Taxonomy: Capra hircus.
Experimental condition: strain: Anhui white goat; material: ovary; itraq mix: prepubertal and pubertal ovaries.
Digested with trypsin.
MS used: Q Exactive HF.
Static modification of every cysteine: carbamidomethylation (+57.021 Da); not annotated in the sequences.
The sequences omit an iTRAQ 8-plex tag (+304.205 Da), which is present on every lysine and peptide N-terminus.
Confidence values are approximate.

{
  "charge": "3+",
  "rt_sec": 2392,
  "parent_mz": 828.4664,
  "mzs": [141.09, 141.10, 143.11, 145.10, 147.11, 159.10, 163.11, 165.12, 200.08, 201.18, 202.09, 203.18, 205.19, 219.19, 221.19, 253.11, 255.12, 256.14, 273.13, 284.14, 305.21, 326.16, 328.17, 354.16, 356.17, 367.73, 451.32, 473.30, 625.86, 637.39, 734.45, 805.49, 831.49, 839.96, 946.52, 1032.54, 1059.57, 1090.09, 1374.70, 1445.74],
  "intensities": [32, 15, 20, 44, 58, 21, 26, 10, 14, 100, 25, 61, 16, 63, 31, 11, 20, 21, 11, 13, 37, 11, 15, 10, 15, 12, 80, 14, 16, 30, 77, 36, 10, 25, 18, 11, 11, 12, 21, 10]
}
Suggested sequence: PATEKDLAEDAPWK
Match probability: 90%
Lower-ranked matches: nothing close
Chemical formula: C91[13C]21H179N26[15N]3O33
Precursor error: -2.5 ppm
Matched intensity: 32%
Bond coverage: 6 of 13
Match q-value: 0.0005
Neutral mass: 2482.377 Da
Stretches of unproven order: P1-A2, T3-D6, L7-D10
Fragment assignments:
- 451.32: y(1)
- 637.39: y(2)
- 734.45: y(3)
- 367.73: y(3)++
- 805.49: y(4)
- 473.30: b(2)
- 625.86: b(6)++
- 839.96: b(10)++
- 946.52: y(11)-H2O++
- 305.21: intact tag